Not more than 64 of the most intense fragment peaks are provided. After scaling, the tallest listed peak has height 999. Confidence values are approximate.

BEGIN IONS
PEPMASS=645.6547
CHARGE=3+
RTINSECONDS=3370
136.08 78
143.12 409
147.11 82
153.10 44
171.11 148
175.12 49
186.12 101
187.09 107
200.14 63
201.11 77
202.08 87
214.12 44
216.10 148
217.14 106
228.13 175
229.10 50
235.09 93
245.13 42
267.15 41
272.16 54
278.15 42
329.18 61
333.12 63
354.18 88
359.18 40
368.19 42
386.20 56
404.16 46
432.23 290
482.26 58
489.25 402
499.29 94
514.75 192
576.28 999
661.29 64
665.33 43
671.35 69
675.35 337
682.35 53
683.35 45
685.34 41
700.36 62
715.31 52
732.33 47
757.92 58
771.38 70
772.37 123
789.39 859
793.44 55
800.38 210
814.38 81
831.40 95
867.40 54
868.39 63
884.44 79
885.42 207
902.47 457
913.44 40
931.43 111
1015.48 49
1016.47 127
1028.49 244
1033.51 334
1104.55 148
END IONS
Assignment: GITNLSNMAMINVSGPGMK, almost certain
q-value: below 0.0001
From protein: Bifunctional aspartokinase/homoserine dehydrogenase (thrA, A0A6L9JP66)
Organism: Photorhabdus laumondii
Residues whose order the peaks leave open: G1-I2, S6-N7, A9-I11, P16-G17
Ion assignments:
143.12 → a2
147.11 → y1
153.10 → b2-H2O
171.11 → b2
186.12 → NV-CO internal
200.14 → NL-CO internal
202.08 → SN internal
214.12 → NV internal
216.10 → TN internal
217.14 → MI-CO internal
228.13 → NL internal
245.13 → MI internal
272.16 → b3
278.15 → y2
329.18 → ITN internal
333.12 → SNM internal
359.18 → MIN internal
368.19 → b4-H2O
386.20 → b4
404.16 → SNMA internal
432.23 → y4
482.26 → b5-NH3
489.25 → y5
499.29 → b5
576.28 → y6
675.35 → y7
682.35 → b7-H2O
683.35 → b7-H2O 13C
700.36 → b7
771.38 → y8-H2O
772.37 → y8-NH3
789.39 → y8
814.38 → b8-NH3
831.40 → b8
884.44 → b9-H2O
1015.48 → b10-H2O
1104.55 → y11

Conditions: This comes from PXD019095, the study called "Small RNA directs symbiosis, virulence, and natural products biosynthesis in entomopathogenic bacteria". Origin (species): Photorhabdus laumondii. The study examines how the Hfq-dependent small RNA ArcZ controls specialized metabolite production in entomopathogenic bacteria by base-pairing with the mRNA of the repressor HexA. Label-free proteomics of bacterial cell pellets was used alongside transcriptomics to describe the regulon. The digestion used trypsin. Acquisition instrument: Q Exactive.